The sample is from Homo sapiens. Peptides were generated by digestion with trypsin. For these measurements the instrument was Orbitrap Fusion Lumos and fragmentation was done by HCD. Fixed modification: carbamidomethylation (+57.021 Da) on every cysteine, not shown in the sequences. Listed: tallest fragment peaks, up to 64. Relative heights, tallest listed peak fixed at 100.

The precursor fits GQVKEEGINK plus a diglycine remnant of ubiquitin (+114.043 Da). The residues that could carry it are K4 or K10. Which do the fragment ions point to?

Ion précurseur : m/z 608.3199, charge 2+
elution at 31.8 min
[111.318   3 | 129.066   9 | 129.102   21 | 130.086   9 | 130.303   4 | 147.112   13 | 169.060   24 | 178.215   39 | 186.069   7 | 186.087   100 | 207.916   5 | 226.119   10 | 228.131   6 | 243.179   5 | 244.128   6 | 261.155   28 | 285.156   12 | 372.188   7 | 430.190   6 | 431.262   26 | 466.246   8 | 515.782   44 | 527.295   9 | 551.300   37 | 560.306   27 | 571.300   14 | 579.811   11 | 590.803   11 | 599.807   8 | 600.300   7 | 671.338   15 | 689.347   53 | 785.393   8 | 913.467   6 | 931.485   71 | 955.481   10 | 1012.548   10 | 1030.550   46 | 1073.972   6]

The position is K4, as in GQVK[+114.0429]EEGINK. Modification at K4 explains y4 at 431.262, y5 at 560.306 and y6 at 689.347; modification at K10 does not.

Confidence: 99%
Explained peaks: 147.112 (y1) | 261.155 (y2) | 431.262 (y4) | 560.306 (y5) | 689.347 (y6) | 931.485 (y7) | 466.246 (y7^2) | 1030.550 (y8) | 515.782 (y8^2) | 579.811 (y9^2) | 186.087 (b2) | 285.156 (b3) | 527.295 (b4) | 955.481 (b8) | 129.102 (y1-18) | 130.086 (y1-17) | 244.128 (y2-17) | 671.338 (y6-18) | 913.467 (y7-18) | 1012.548 (y8-18) | 571.300 (y9-17^2) | 169.060 (b2-17) | 599.807 (parent-17^2) | 372.188 (internal K[+114.0429]E) | 600.300 (internal VK[+114.0429]EE)